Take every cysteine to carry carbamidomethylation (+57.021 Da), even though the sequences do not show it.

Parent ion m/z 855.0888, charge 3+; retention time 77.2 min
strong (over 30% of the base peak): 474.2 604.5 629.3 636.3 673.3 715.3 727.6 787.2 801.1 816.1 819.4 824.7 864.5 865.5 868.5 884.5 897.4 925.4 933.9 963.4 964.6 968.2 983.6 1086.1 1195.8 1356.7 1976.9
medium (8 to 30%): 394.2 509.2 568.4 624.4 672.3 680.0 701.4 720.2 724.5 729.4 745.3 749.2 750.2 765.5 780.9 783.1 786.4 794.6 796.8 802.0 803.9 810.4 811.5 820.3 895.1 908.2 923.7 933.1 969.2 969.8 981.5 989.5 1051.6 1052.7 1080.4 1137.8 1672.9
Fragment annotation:
- y5, 636.3
- y7 +DL, 864.5
- y8 +V, 963.4
- y10^2 +PF, 604.5
- y13^2 +DKN, 783.1
- y15^2 +ID, 897.4
- y17^2 +AA, 968.2
- b5, 629.3
- b8 +AAI, 884.5
- b12, 1356.7
- b13^2 +P, 727.6
- b14^2 +F, 801.1
- b16^2 +VD, 908.2
- b19^2 +LNE, 1086.1
- y16-H2O^2, 923.7
- b9-H2O, 981.5
- a6, 672.3
- y7 M+1, 865.5
Sequences that fit:
- [Delta:H(2)C(2)]-VM[Oxidation]DQIAAIDDKNPFVDLNEAFR, probability 0.70
- other, probability 0.30

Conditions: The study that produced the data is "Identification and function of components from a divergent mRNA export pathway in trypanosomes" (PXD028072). This one is from Trypanosoma cruzi Dm28c. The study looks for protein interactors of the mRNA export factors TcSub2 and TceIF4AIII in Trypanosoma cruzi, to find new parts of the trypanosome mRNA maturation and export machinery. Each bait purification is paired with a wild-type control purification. Proteins were cut into peptides with trypsin. The measurements were made on LTQ Orbitrap XL ETD. Fragment tolerance: 0.5 m/z.